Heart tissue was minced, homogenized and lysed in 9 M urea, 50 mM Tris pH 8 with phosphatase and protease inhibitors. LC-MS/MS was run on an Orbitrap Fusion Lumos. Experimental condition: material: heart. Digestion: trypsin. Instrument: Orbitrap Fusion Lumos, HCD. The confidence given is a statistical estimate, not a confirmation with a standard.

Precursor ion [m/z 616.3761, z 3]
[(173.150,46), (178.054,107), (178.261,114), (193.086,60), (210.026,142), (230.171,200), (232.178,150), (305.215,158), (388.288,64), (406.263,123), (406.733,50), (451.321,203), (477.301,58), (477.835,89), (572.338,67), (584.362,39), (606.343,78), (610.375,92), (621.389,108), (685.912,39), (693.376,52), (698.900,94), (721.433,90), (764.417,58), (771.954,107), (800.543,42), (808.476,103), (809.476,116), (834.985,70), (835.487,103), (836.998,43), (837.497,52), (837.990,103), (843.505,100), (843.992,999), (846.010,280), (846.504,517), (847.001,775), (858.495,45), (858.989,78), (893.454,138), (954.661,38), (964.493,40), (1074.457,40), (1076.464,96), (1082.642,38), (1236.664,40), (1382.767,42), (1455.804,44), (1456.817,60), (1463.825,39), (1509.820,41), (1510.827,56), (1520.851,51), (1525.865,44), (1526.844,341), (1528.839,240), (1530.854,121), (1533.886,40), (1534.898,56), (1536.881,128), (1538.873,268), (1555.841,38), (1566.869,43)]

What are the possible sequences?
(tmtpro)-TAESAEAK(tmtpro)K(tmtpro) (prob. 0.99)

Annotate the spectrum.
* 305.22 = cleaved tag
* 406.26 = b1
* 451.32 = y1
* 477.30 = b2
* 477.84 = y3++
* 606.34 = b3
* 610.38 = p-H2O+++
* 621.39 = y6++
* 685.91 = y7++
* 693.38 = b4
* 698.90 = b8++
* 721.43 = y8++
* 764.42 = b5
* 893.45 = b6
* 954.66 = y3
* 964.49 = b7

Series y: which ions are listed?
y1, y3, y6, y7 and y8.

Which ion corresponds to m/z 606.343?
Peak at m/z 606.343, assigned b3: the first 3 residues (TAE), charge 1+.

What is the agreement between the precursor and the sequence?
Compared with the calculated m/z (616.3733), the error amounts to +4.5 ppm.

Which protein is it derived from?
Titin (Ttn, A0A5K1VVQ9), residues 34745 to 34753.